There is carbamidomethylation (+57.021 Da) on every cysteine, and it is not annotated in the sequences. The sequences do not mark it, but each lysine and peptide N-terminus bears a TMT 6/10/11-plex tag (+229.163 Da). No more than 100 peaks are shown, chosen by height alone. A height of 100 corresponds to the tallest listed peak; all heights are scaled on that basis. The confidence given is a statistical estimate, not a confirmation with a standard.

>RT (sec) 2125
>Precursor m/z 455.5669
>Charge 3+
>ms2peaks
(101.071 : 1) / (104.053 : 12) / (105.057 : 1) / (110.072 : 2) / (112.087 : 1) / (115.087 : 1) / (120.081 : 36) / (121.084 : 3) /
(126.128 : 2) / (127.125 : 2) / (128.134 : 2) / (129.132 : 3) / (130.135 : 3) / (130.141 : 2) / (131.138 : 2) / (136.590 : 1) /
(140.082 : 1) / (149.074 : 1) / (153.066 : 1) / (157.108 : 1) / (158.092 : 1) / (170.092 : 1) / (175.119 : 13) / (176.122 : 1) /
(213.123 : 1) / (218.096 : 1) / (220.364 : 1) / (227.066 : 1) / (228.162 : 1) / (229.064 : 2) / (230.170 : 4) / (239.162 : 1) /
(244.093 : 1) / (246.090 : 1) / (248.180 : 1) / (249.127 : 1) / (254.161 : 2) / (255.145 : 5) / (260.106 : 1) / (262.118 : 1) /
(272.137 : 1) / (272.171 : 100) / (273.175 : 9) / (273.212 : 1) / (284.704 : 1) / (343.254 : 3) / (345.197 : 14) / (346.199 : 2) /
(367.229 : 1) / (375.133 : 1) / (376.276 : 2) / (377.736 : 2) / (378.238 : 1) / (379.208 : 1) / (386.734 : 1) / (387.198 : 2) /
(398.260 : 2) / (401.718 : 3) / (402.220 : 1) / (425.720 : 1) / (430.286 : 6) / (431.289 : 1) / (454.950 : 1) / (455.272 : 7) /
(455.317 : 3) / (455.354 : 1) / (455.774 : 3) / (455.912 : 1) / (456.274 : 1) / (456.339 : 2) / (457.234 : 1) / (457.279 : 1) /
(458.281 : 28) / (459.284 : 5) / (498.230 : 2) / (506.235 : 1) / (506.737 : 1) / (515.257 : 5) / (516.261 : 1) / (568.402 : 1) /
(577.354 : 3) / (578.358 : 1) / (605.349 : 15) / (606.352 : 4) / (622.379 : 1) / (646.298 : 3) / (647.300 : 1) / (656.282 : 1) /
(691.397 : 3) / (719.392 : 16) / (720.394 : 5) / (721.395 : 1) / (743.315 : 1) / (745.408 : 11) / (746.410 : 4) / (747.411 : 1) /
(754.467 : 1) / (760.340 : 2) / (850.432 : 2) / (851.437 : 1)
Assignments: 175.119 y1+ +R, 272.171 y2+ +P, 136.590 y2++, 387.198 y3+ +D, 515.257 y4+ +Q, 646.298 y5+ +M, 760.340 y6+ +N, 345.197 b1+ +D, 458.281 b2+ +L, 605.349 b3+ +F, 719.392 b4+ +N, 850.432 b5+ +M, 157.108 y1-H2O+, 158.092 y1-NH3+, 254.161 y2-H2O+, 255.145 y2-NH3+, 498.230 y4-NH3+, 249.127 y4-H2O++, 743.315 y6-NH3+, 430.286 a2+, 577.354 a3+, 691.397 a4+, 218.096 int(NM-CO), 244.093 int(QD), 246.090 int(NM), 260.106 int(MQ), 262.118 int(FN), 375.133 int(MQD), 101.071 Imm-Q, 104.053 Imm-M, 112.087 Imm-R-NH3, 120.081 Imm-F, 230.170 cleaved tag, 126.128 reporter, 127.125 reporter, 128.134 reporter, 129.132 reporter, 130.135 reporter, 130.141 reporter, 131.138 reporter, 105.057 Imm-M M+1, 121.084 Imm-F M+1, 176.122 y1+ M+1, 273.175 y2+ M+1, 346.199 b1+ M+1, 431.289 a2+ M+1, 459.284 b2+ M+1, 516.261 y4+ M+1, 578.358 a3+ M+1, 606.352 b3+ M+1, 647.300 y5+ M+1, 720.394 b4+ M+1, 721.395 b4+ M+2, 851.437 b5+ M+1
Sequence: DLFNMQDPR
Conf.: 0.99
Could also be: none
PTMs: only the fixed ones
Chemical formula: C56[13C]4H94N15[15N]O18S
Bonds covered: 8 of 8
Protein match: Aspartate-semialdehyde dehydrogenase (asd, A0A6P1ZPW2)
Position in protein: 177-185

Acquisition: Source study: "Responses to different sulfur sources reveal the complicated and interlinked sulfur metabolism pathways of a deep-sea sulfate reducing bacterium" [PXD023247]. The biological material was derived from Oceanidesulfovibrio marinus. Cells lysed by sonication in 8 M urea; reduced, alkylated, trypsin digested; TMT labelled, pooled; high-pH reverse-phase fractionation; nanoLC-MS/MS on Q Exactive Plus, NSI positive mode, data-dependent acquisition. The peptides result from digestion with trypsin. The spectra come from Q Exactive Plus, and fragmentation was by HCD.